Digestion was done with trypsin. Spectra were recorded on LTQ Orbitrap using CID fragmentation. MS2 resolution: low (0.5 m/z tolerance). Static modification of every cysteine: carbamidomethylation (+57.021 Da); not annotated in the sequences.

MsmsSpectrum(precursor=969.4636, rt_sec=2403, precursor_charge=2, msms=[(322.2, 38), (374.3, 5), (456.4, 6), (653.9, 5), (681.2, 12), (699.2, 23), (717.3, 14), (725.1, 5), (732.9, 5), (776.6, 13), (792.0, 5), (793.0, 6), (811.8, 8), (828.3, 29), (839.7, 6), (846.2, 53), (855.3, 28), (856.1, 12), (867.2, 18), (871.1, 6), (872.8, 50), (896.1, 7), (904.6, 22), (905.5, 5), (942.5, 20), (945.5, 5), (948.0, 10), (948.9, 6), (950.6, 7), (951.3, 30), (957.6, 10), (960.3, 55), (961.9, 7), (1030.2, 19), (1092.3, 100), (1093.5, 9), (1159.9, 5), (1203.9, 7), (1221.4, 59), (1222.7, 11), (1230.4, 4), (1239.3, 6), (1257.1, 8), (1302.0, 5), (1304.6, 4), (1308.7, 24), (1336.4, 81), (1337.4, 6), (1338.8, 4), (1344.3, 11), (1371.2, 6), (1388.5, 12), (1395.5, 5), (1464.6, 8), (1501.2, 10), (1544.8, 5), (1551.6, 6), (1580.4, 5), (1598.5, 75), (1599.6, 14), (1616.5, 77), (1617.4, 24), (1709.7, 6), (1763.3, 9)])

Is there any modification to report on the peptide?
None to report.

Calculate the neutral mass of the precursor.
1936.913 Da = 2 × (m/z − 1.00728).

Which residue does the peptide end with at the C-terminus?
Arginine, written R.

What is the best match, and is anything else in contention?
EVSASKDEPQWMLDFR (0.99)

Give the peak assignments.
322.2 → y2
681.2 → y5
699.2 → b7-H2O
717.3 → b7
732.9 → y11²⁺
776.6 → y12²⁺
811.8 → y13²⁺
828.3 → b8-H2O
846.2 → b8
855.3 → y14²⁺
867.2 → y6
904.6 → y15²⁺
960.3 → precursor-H2O²⁺
1092.3 → y8
1221.4 → y9
1239.3 → b11-H2O
1336.4 → y10
1337.4 → y10 isotope
1388.5 → b12
1464.6 → y11
1551.6 → y12
1598.5 → b14-H2O
1616.5 → b14
1617.4 → b14 isotope
1709.7 → y14